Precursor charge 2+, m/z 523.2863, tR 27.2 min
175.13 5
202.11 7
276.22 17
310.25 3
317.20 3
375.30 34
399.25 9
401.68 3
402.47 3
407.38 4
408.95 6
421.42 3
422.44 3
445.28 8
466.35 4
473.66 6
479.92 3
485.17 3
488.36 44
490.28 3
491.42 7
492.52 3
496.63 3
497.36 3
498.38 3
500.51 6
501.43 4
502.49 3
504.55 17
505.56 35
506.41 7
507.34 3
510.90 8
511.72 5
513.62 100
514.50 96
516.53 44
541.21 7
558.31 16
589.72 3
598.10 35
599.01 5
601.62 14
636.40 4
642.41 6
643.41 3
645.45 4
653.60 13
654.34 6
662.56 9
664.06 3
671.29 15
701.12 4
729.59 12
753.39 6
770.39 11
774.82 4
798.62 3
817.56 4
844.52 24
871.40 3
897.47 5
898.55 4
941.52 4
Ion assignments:
* 175.13 = y1 +R
* 276.22 = y2 +T
* 375.30 = y3 +V
* 488.36 = y4 +I
* 601.62 = y5 +I
* 729.59 = y6 +Q
* 844.52 = y7 +D
* 466.35 = y8(2+) +S
* 202.11 = b2 +NS
* 317.20 = b3 +D
* 445.28 = b4 +Q
* 558.31 = b5 +I
* 671.29 = b6 +I
* 770.39 = b7 +V
* 541.21 = b5-NH3
* 654.34 = b6-NH3
* 753.39 = b7-NH3
Rank 1: NSDQIIVTR
Estimated confidence: 0.99
Modified residues: none; Formula: C43H76N14O16; Mass error: +1.6 ppm; Backbone bonds with an ion: 8 of 8; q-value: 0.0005; Observed mass: 1044.558 Da; Order not shown by the fragments: none

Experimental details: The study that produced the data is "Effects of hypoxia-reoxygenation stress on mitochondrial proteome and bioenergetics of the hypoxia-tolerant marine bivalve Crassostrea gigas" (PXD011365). Sample from Magallana gigas. Conditions of this sample: material: gill mitochondria. Proteins were subjected to digestion with trypsin. Fragmentation | CID. Fragment masses are of low resolution, good to about 0.5 m/z.